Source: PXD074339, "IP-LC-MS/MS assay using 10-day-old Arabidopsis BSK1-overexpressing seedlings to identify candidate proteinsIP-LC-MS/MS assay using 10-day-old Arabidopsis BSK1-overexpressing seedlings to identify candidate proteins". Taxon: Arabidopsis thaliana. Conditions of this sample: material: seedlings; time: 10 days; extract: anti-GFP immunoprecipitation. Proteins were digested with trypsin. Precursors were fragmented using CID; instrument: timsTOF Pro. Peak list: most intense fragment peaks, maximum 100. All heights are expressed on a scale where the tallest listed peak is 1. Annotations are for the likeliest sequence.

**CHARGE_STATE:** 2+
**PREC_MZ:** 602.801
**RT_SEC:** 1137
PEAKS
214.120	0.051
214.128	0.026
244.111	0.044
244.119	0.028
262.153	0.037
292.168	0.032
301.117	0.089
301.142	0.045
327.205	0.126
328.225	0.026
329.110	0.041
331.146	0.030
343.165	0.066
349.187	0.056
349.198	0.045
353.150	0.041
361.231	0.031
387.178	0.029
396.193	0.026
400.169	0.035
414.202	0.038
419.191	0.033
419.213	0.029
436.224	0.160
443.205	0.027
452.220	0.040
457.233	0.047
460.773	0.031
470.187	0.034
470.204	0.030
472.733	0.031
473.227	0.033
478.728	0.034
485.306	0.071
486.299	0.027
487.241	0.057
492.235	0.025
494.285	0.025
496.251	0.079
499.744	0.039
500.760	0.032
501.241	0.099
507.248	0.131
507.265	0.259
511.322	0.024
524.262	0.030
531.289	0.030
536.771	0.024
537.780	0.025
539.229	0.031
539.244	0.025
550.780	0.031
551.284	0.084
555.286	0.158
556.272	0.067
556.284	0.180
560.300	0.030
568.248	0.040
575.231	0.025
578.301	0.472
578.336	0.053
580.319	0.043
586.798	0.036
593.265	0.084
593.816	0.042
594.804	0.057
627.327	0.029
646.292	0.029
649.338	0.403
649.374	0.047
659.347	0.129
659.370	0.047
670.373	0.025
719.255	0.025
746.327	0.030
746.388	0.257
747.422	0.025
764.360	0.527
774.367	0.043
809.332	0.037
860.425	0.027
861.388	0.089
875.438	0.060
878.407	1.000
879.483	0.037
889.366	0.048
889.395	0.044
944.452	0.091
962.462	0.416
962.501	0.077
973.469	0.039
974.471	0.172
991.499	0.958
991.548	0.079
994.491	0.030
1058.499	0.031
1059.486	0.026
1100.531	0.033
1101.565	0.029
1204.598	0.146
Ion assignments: 262.153 (y2) | 349.187 (y3) | 436.224 (y4) | 507.248 (y5) | 578.301 (y6) | 649.338 (y7) | 764.360 (y8) | 878.407 (y9) | 991.499 (y10) | 496.251 (y10 2+) | 214.120 (b2) | 327.205 (b3) | 556.272 (b5) | 627.327 (b6) | 419.191 (y4-NH3) | 861.388 (y9-NH3) | 973.469 (y10-H2O) | 974.471 (y10-NH3) | 487.241 (y10-H2O 2+) | 536.771 (y11-H2O 2+) | 539.244 (b5-NH3) | 1204.598 (parent) | 301.117 (internal NDA) | 343.165 (internal LND) | 414.202 (internal LNDA)
Suggested sequence: NVLNDAAASSSR (99%)
Calculated monoisotopic mass: 1203.5844 Da
Share of listed intensity explained: 54%
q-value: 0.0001